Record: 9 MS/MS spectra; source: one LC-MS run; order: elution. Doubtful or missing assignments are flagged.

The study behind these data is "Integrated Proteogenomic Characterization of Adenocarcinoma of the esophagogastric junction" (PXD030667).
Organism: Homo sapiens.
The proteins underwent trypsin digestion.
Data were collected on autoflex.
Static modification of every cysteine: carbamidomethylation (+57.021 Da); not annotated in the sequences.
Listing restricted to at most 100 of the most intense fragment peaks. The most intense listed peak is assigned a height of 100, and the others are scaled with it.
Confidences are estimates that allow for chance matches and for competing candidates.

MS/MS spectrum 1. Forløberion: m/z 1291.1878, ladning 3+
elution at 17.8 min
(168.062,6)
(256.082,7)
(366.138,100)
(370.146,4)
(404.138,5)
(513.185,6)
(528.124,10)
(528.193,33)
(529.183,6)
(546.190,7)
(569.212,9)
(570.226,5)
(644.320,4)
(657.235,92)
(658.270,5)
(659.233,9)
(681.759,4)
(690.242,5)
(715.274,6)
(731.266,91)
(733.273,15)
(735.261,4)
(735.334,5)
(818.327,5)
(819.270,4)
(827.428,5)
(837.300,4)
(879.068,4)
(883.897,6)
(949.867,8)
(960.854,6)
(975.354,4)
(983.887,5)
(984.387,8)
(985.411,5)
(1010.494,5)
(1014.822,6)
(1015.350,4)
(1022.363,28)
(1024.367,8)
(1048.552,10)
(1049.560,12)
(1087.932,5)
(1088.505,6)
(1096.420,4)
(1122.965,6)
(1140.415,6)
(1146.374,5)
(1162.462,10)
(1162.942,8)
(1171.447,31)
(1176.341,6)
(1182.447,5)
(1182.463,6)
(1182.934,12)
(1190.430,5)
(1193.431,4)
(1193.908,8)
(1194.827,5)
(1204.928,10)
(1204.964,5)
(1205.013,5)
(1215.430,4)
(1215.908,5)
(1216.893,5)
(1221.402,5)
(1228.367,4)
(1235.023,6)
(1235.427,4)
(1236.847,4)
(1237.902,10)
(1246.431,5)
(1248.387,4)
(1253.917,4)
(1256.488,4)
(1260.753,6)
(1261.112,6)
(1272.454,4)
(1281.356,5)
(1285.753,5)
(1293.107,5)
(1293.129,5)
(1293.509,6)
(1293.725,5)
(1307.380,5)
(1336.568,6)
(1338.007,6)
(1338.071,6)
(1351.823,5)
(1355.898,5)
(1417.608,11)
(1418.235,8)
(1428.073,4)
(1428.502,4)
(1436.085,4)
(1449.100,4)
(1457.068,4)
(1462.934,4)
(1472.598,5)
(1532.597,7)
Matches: none found
Precursor neutral mass: 3870.542 Da

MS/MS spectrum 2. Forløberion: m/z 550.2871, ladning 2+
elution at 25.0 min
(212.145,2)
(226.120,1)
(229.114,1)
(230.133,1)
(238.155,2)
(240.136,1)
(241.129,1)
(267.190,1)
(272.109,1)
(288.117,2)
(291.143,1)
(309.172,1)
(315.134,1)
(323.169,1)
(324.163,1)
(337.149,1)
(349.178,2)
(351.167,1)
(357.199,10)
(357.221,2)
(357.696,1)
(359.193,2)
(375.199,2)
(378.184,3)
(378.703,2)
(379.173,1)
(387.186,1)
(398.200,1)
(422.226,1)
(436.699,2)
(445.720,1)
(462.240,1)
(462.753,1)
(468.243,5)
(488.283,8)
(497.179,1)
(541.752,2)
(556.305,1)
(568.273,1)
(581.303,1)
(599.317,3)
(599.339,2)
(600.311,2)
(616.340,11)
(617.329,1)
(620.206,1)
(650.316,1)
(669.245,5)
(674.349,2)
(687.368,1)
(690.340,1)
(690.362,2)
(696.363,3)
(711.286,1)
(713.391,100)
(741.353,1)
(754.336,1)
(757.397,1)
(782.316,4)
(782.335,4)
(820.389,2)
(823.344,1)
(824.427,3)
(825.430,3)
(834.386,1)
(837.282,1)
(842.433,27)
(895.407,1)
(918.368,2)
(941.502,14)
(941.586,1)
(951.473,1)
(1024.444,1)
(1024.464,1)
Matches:
- GTVEPQLEAR (95%)
Intensity explained: 67%; Precursor neutral mass: 1098.560 Da; Order taken from the database: G1-T2, E8-R10
Interpreted peaks: 226.120 [internal-PQ] | 240.136 [b(3)-18] | 357.199 [y(6)^2+] | 359.193 [a(4)] | 375.199 [y(3)] | 387.186 [b(4)] | 468.243 [internal-EPQL] | 488.283 [y(4)] | 599.317 [y(5)-17] | 616.340 [y(5)] | 696.363 [y(6)-17] | 713.391 [y(6)] | 824.427 [y(7)-18] | 842.433 [y(7)] | 941.502 [y(8)]

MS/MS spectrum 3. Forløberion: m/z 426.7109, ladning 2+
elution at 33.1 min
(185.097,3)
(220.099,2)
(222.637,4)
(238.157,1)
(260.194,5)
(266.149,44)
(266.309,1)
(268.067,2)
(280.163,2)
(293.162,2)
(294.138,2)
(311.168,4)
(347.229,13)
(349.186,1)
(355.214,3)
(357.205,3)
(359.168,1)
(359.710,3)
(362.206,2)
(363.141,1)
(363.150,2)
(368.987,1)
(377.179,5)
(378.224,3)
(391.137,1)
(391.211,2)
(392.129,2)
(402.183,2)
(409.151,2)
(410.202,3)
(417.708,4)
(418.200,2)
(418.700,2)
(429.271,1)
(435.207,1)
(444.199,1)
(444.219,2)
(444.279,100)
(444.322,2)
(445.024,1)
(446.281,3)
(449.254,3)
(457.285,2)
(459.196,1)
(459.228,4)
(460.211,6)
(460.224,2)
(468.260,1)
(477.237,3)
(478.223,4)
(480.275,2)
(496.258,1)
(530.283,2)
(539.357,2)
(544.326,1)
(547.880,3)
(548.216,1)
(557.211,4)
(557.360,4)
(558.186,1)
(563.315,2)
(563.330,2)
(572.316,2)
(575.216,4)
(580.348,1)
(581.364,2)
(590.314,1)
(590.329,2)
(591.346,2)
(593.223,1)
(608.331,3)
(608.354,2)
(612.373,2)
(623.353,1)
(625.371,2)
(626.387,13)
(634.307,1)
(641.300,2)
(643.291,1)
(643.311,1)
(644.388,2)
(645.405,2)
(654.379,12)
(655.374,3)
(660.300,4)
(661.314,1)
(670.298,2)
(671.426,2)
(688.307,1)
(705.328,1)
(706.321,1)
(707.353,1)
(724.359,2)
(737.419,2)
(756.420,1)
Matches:
- QS(+79.97)LPSLK (85%)
- another sequence or form (15%)
Intensity explained: 45%; Precursor neutral mass: 851.407 Da; Order taken from the database: none
Interpreted peaks: 260.194 [y(2)] | 268.067 [a(2)] | 311.168 [b(3)-98] | 347.229 [y(3)] | 391.137 [b(3)-18] | 392.129 [b(3)-17] | 409.151 [b(3)] | 417.708 [p-18^2+] | 418.200 [p-17^2+] | 444.279 [y(4)] | 539.357 [y(5)-18] | 557.360 [y(5)] | 575.216 [b(5)-18] | 593.223 [b(5)] | 608.331 [b(6)-98] | 626.387 [y(6)-98] | 688.307 [b(6)-18] | 706.321 [b(6)] | 724.359 [y(6)]

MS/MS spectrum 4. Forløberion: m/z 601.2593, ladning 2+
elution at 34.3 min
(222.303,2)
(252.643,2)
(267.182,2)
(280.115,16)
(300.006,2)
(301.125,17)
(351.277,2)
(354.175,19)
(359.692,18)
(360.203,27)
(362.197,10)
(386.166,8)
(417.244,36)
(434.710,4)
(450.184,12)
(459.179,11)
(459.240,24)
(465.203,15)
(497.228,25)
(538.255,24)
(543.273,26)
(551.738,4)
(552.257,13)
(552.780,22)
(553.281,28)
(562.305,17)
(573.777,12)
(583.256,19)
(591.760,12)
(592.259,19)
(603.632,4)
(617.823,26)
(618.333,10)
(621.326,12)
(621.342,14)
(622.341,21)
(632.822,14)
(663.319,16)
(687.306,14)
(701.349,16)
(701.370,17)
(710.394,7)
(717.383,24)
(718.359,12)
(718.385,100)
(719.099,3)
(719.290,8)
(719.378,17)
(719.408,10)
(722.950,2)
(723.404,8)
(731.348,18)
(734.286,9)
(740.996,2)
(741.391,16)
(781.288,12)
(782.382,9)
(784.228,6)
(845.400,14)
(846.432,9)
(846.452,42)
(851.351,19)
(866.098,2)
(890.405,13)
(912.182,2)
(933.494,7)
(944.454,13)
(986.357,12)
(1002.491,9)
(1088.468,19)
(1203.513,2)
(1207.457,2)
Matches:
- TS(+79.97)SQPGFLER (45%)
- T(+79.97)SSQPGFLER (30%)
- another sequence or form (25%)
Localization is not certain.
Precursor neutral mass: 1200.504 Da
Interpreted peaks (first sequence): 359.692 [y(6)^2+] | 386.166 [b(4)-98] | 417.244 [y(3)] | 592.259 [p-18^2+] | 621.342 [y(5)] | 687.306 [b(7)-98] | 701.370 [y(6)-17] | 718.385 [y(6)] | 846.452 [y(7)] | 933.494 [y(8)] | 1002.491 [y(9)-98]

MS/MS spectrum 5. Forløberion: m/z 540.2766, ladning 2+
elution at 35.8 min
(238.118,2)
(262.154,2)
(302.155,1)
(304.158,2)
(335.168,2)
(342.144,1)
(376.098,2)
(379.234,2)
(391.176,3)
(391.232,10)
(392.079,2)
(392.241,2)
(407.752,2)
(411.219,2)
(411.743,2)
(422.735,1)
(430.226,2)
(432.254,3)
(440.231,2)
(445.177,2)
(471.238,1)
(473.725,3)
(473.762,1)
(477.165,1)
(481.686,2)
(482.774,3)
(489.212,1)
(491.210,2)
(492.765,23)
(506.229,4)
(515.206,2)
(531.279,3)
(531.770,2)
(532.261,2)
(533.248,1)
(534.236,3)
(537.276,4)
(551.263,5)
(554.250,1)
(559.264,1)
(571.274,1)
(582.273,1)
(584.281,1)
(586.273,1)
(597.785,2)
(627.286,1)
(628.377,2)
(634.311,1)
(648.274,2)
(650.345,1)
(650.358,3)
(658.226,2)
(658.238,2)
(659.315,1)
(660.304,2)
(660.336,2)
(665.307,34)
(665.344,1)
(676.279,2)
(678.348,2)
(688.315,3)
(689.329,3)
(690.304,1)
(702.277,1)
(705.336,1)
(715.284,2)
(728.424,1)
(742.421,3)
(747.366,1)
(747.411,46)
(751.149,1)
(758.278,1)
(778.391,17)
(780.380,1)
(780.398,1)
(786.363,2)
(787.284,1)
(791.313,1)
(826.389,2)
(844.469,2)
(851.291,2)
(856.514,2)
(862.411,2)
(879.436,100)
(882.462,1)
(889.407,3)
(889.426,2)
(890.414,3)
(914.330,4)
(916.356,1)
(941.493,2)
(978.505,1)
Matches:
- TVTINCPFK (98%)
Intensity explained: 47%; Precursor neutral mass: 1078.539 Da; Order taken from the database: P7-K9
Interpreted peaks: 391.232 [y(3)] | 489.212 [internal-TINC] | 531.279 [p-18^2+] | 531.770 [p-17^2+] | 534.236 [y(4)-17] | 551.263 [y(4)] | 648.274 [y(5)-17] | 665.307 [y(5)] | 689.329 [b(6)] | 778.391 [y(6)] | 862.411 [y(7)-17] | 879.436 [y(7)] | 978.505 [y(8)]

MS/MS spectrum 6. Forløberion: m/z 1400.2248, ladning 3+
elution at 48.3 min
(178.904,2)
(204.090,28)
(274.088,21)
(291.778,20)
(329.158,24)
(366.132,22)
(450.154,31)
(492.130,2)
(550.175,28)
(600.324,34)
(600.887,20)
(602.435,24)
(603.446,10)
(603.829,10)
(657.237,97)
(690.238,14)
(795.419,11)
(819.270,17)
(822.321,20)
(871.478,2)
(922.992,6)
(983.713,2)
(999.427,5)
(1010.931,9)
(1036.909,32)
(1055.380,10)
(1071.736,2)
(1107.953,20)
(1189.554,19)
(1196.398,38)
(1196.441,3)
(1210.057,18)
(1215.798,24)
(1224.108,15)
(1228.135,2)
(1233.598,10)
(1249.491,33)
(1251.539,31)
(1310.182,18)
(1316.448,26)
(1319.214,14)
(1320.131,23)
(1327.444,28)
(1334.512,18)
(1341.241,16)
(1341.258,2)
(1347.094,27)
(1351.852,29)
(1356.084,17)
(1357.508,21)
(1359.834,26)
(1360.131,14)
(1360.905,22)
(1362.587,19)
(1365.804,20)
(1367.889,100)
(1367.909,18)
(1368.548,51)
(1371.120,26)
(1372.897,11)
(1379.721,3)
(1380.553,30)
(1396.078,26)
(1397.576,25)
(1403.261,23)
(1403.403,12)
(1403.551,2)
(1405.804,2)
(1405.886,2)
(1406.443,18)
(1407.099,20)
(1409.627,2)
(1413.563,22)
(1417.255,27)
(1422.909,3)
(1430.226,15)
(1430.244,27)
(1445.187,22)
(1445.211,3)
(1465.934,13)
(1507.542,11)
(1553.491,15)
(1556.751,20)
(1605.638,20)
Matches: unassigned
Precursor neutral mass: 4197.653 Da

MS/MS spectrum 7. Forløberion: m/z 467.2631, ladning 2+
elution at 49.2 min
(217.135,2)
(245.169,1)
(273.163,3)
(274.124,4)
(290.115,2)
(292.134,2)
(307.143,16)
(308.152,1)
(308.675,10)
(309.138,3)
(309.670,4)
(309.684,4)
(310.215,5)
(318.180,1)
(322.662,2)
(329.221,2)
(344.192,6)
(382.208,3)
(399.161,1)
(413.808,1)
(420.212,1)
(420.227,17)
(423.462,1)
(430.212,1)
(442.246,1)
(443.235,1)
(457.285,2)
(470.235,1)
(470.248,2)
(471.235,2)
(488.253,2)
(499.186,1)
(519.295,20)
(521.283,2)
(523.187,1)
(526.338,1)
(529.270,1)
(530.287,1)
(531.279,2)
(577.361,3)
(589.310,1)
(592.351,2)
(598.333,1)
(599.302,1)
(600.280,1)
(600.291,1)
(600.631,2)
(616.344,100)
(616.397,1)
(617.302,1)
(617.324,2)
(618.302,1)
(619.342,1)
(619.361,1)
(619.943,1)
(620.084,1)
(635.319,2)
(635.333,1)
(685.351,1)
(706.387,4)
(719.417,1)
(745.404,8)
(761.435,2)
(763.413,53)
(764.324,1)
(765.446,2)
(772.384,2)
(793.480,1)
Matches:
- GIFPVLCK (90%)
Intensity explained: 65%; Precursor neutral mass: 932.512 Da; Order taken from the database: G1-I2, C7-K8
Interpreted peaks: 290.115 [y(2)-17] | 307.143 [y(2)] | 308.675 [y(5)^2+] | 318.180 [b(3)] | 382.208 [y(6)^2+] | 420.227 [y(3)] | 519.295 [y(4)] | 616.344 [y(5)] | 763.413 [y(6)]

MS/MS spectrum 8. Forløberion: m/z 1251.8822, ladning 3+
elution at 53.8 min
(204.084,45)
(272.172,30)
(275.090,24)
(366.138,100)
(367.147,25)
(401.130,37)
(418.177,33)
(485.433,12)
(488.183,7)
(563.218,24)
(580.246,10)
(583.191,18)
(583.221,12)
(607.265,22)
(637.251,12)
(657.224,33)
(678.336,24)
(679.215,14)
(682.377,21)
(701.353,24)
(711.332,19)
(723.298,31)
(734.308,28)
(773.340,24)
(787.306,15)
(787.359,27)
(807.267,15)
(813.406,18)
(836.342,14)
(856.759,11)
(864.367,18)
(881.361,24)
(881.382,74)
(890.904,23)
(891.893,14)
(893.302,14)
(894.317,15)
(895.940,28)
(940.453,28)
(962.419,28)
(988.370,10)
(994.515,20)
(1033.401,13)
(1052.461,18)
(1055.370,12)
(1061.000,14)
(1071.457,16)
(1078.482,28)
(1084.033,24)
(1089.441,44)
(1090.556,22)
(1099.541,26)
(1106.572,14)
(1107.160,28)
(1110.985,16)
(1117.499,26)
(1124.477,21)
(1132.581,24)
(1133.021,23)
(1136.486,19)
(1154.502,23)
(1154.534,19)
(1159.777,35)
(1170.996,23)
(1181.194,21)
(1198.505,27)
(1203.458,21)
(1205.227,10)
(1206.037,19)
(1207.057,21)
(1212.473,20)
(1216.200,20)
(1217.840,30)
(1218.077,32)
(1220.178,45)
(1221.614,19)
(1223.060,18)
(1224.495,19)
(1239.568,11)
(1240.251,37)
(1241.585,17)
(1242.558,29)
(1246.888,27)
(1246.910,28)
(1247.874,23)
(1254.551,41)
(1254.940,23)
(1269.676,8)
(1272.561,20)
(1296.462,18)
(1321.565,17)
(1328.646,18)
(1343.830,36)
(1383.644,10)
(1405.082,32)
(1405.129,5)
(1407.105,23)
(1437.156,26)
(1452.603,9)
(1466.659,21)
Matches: no peptide assigned
Precursor neutral mass: 3752.625 Da

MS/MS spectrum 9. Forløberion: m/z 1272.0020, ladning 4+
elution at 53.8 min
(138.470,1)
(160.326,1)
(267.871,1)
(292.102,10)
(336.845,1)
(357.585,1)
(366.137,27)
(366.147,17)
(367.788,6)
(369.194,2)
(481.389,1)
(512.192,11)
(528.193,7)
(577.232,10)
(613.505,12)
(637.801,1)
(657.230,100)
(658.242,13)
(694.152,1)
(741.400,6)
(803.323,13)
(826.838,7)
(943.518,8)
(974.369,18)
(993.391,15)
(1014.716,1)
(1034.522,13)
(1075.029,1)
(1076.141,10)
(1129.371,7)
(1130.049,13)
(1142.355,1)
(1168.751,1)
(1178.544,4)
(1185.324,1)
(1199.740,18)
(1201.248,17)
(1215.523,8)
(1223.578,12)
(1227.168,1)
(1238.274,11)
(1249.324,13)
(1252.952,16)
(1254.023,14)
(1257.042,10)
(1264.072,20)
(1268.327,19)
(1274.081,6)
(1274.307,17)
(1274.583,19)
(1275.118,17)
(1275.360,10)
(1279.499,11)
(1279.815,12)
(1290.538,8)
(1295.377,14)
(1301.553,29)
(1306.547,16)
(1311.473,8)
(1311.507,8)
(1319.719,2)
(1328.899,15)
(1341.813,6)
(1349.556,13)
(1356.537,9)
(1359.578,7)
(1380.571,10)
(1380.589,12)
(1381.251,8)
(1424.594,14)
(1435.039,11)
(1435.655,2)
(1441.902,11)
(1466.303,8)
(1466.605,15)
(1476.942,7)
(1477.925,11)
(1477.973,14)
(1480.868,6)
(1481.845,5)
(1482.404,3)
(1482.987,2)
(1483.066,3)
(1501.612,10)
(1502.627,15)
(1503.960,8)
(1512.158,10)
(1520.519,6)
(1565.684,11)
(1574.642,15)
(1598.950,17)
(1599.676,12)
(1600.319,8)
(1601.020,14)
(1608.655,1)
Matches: no peptide assigned
Precursor neutral mass: 5083.979 Da